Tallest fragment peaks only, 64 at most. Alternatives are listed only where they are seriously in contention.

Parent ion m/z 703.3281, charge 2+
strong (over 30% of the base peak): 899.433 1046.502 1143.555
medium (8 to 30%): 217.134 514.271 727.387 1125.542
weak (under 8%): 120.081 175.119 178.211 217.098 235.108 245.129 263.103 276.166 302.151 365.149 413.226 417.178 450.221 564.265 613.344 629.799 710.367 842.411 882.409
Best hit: FDPFGDNVTHTR, confident, 99%
Modified residues: none; Chemical formula: C62H88N18O20; Explained intensity: 97%; Bonds covered: 11 of 11; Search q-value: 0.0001; Protein: Large ribosomal subunit protein mL53 (LOC113502236, A0A7E5WFQ7); Taxon: Trichoplusia ni; Measured neutral mass: 1404.642 Da; Order taken from the database: none
Peak assignments: 175.119 is y1, 276.166 is y2, 413.226 is y3, 514.271 is y4, 613.344 is y5, 727.387 is y6, 842.411 is y7, 899.433 is y8, 450.221 is y8(2+), 1046.502 is y9, 1143.555 is y10, 629.799 is y11(2+), 263.103 is b2, 710.367 is y6-NH3, 882.409 is y8-NH3, 1125.542 is y10-H2O, 235.108 is a2, 217.134 is int(PF-CO), 245.129 is int(PF), 302.151 is int(PFG), 417.178 is int(DPFG), 120.081 is immonium F

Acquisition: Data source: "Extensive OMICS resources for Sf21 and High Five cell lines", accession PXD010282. Organisms in this study: Spodoptera frugiperda and Trichoplusia ni. Sample conditions: strain: High Five; material: cells; extract: tryptic peptides, high pH reversed-phase prefractionated; method: MaxQuant Andromeda peak list, HCD FTMS. Protein digestion was performed with trypsin. Charge deconvolution was applied to those fragments whose charge was readable.